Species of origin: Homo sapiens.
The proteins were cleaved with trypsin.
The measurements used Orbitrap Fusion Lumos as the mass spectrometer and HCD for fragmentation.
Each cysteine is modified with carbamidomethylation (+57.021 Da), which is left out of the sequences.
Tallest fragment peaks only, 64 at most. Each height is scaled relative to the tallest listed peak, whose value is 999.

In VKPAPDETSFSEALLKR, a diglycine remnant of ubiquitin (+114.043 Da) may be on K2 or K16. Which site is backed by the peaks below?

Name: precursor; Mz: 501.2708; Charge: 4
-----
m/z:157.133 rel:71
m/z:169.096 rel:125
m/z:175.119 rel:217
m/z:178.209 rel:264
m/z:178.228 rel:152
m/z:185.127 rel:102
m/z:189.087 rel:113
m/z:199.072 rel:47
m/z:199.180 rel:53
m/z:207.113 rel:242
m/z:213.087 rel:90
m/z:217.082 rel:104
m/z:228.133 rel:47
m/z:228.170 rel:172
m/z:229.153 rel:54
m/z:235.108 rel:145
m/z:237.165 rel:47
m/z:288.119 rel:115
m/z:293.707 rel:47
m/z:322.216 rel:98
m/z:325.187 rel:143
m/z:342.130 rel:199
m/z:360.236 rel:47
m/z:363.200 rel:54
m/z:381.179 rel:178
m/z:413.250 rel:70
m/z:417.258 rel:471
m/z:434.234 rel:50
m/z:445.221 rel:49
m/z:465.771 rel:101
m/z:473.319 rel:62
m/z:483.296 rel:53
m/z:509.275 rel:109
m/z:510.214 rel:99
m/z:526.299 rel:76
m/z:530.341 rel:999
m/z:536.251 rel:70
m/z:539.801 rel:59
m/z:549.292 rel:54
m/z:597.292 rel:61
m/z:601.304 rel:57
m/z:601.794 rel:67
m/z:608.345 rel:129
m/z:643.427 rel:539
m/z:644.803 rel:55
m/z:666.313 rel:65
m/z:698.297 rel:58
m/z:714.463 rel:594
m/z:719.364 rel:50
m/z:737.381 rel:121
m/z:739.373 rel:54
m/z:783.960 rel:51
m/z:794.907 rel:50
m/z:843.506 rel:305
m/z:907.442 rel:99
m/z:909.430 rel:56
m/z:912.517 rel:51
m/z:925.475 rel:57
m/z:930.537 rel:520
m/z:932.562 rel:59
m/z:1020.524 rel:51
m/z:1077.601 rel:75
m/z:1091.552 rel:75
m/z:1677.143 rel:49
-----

Checked against y3 at 530.341, y4 at 643.427 and y5 at 714.463: K16 fits, no fit for K2. Localized to K16: VKPAPDETSFSEALLK(+114.04)R.

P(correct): 99%
Interpreted peaks: {"157.13": "int(AL-CO)", "169.10": "int(PA)", "175.12": "y1", "185.13": "int(AL)", "189.09": "int(TS)", "199.07": "int(SE-H2O)", "207.11": "int(SF-CO)", "213.09": "int(PD)", "217.08": "int(SE)", "228.17": "b2", "235.11": "int(SF)", "288.12": "int(SEA)", "322.22": "y4²⁺", "342.13": "int(PDE)", "381.18": "int(PAPD)", "413.25": "y6-H2O²⁺", "417.26": "y2", "465.77": "y7²⁺", "530.34": "y3", "608.35": "b6", "643.43": "y4", "644.80": "b12²⁺", "714.46": "y5", "719.36": "b7-H2O", "737.38": "b7", "794.91": "y13-H2O²⁺", "843.51": "y6", "907.44": "b9-H2O", "912.52": "y7-H2O", "925.48": "b9", "930.54": "y7", "1077.60": "y8"}